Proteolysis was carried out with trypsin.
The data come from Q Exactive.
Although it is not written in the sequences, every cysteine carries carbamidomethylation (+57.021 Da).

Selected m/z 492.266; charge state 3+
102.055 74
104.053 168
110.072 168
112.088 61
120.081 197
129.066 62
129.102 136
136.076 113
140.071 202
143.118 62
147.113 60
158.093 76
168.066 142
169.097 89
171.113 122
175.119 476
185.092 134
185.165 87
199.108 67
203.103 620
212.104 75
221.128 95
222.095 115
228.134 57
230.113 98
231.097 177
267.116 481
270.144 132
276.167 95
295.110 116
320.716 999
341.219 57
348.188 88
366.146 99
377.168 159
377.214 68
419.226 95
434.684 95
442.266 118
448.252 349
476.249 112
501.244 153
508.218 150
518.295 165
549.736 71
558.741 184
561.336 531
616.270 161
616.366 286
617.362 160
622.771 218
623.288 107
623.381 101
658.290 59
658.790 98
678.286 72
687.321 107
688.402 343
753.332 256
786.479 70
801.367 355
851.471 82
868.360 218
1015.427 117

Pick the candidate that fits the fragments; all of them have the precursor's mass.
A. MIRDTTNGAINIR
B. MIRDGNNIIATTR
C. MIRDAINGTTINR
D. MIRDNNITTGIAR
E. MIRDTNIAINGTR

B; MIRDGNNIIATTR. Ion types: b and y; matched: 1 for A, 7 for B, 1 for C, 1 for D and 2 for E.

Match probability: 0.99
Peak annotations:
y1	175.119
y2	276.167
y3	377.214
y4	448.252
y5	561.336
b6	687.321
b7	801.367
y1-NH3	158.093
internal NII	341.219
imm. M	104.053
imm. R-NH3	112.088